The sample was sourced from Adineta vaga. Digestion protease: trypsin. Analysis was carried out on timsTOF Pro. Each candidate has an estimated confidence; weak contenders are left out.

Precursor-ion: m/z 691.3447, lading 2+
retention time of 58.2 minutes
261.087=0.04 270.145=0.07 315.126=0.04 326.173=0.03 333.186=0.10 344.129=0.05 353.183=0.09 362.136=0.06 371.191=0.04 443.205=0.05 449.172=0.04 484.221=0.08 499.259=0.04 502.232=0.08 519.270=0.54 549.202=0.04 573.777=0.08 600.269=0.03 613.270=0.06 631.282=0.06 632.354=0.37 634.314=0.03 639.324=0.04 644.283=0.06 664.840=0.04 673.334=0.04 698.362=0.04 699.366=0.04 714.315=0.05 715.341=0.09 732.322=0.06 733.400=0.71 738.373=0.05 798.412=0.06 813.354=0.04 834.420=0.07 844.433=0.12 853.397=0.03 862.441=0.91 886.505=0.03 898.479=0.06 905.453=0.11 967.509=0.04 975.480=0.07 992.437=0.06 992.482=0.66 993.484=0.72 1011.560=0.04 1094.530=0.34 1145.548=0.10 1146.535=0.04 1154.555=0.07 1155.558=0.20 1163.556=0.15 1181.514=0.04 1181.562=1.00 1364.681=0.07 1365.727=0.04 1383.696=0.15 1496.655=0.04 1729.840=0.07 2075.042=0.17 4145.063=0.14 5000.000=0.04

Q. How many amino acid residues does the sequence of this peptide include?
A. 12 residues in total.

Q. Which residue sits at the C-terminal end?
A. Arginine [R].

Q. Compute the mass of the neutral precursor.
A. Take the m/z, subtract 1.00728, multiply what remains by 2, and you get 1380.675 Da.

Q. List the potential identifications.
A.
1) SISTMETLWSAR	secure, 99%

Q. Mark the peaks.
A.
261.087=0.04[none] 270.145=0.07[b3-H2O] 315.126=0.04[none] 326.173=0.03[none] 333.186=0.10[y3] 344.129=0.05[internal-TME-H2O] 353.183=0.09[none] 362.136=0.06[internal-TME] 371.191=0.04[b4-H2O] 443.205=0.05[none] 449.172=0.04[internal-STME] 484.221=0.08[none] 499.259=0.04[none] 502.232=0.08[b5-H2O] 519.270=0.54[y4] 549.202=0.04[none] 573.777=0.08[none] 600.269=0.03[none] 613.270=0.06[none] 631.282=0.06[b6-H2O] 632.354=0.37[y5] 634.314=0.03[none] 639.324=0.04[none] 644.283=0.06[none] 664.840=0.04[none] 673.334=0.04[none] 698.362=0.04[none] 699.366=0.04[none] 714.315=0.05[none] 715.341=0.09[none] 732.322=0.06[b7-H2O] 733.400=0.71[y6] 738.373=0.05[none] 798.412=0.06[none] 813.354=0.04[none] 834.420=0.07[none] 844.433=0.12[y7-H2O] 853.397=0.03[none] 862.441=0.91[y7] 886.505=0.03[none] 898.479=0.06[none] 905.453=0.11[none] 967.509=0.04[none] 975.480=0.07[y8-H2O] 992.437=0.06[none] 992.482=0.66[none] 993.484=0.72[y8] 1011.560=0.04[none] 1094.530=0.34[y9] 1145.548=0.10[none] 1146.535=0.04[none] 1154.555=0.07[none] 1155.558=0.20[none] 1163.556=0.15[y10-H2O] 1181.514=0.04[none] 1181.562=1.00[y10] 1364.681=0.07[none] 1365.727=0.04[none] 1383.696=0.15[none] 1496.655=0.04[none] 1729.840=0.07[none] 2075.042=0.17[none] 4145.063=0.14[none] 5000.000=0.04[none]
Probable second peptide in the scan: VEYSAEQWLMK (2+, m/z 692.34): y6 = 834.42; y7 = 905.45; y8 = 992.48; y9 = 1155.56